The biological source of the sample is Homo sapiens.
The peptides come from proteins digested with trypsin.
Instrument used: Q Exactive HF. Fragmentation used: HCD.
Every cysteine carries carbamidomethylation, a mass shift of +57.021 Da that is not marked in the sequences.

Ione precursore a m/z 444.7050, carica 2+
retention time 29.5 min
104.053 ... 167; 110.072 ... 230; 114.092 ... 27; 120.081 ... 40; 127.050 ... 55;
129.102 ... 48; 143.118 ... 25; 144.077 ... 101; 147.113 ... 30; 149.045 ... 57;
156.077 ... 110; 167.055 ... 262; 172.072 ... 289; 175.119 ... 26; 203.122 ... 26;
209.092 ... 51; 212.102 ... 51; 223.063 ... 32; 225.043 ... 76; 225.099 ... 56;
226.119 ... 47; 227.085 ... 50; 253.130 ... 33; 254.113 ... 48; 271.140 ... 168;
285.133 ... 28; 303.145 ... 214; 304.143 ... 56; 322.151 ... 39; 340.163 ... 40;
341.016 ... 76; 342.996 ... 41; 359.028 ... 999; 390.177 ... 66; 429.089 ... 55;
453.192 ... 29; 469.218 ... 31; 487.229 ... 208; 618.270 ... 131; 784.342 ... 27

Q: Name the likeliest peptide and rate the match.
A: NGVMPSHF
How sure: very strong, 99%
Other candidates: none close

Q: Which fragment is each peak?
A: b2 at 172.072 | immonium H at 110.072 | y2 at 303.145 | y4 at 487.229 | b3 at 271.140 | immonium M at 104.053 | y5 at 618.270 | a2 at 144.077 | y3 at 390.177 | int SH at 225.099 | b3-NH3 at 254.113 | immonium F at 120.081 | int PSH at 322.151 | b3-H2O at 253.130 | y4-H2O at 469.218 | int MPSH at 453.192 | y2-H2O at 285.133

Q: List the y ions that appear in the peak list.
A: y2, y3, y4 and y5.

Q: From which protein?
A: Small ribosomal subunit protein eS19 (RPS19, P39019), residues 85 to 92.

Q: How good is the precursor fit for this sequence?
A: The m/z calculates to 444.7053, so the error is -0.6 ppm.